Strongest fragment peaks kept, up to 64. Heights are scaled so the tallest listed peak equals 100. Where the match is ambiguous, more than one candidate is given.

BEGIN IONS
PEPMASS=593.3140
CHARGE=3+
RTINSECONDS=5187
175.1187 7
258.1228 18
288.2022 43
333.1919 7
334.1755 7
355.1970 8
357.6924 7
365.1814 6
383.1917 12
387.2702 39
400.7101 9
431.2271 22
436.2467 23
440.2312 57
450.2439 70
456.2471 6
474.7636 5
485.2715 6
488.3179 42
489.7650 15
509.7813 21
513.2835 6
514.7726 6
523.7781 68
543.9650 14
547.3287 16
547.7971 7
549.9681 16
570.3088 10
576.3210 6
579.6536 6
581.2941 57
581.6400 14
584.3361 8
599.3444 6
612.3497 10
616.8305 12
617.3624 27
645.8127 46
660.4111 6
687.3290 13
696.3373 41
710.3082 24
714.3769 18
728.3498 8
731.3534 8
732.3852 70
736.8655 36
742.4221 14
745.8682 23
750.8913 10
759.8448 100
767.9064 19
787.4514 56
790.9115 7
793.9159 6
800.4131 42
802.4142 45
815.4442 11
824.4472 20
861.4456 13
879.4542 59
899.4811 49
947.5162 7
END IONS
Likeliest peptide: KGEGLVSEVFDETVLR
Confidence: 0.99
Could also be: none found
Modified residues: none; Formula: C78H128N20O27; Precursor mass error: -3.2 ppm; Intensity explained: 64%; Bond coverage: 10 of 15; Observed mass: 1776.920 Da; Order not fixed by the main ion series: K1-L5, S7-E8
Annotation:
* 175.1187 = y1
* 288.2022 = y2
* 357.6924 = y6-H2O++
* 387.2702 = y3
* 400.7101 = b8++
* 431.2271 = y7-H2O++
* 440.2312 = y7++
* 450.2439 = b9++
* 485.2715 = b5
* 488.3179 = y4
* 489.7650 = y8++
* 514.7726 = b10-H2O++
* 523.7781 = b10++
* 581.2941 = b11++
* 584.3361 = b6
* 599.3444 = y5-H2O
* 617.3624 = y5
* 645.8127 = b12++
* 687.3290 = b13-H2O++
* 696.3373 = b13++
* 714.3769 = y6-H2O
* 732.3852 = y6
* 736.8655 = b14-H2O++
* 745.8682 = b14++
* 800.4131 = b8
* 802.4142 = b15++
* 861.4456 = y7-H2O
* 879.4542 = y7
* 899.4811 = b9

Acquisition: The peptides come from proteins digested with trypsin. Which instrument and fragmentation? LTQ Orbitrap Velos and CID.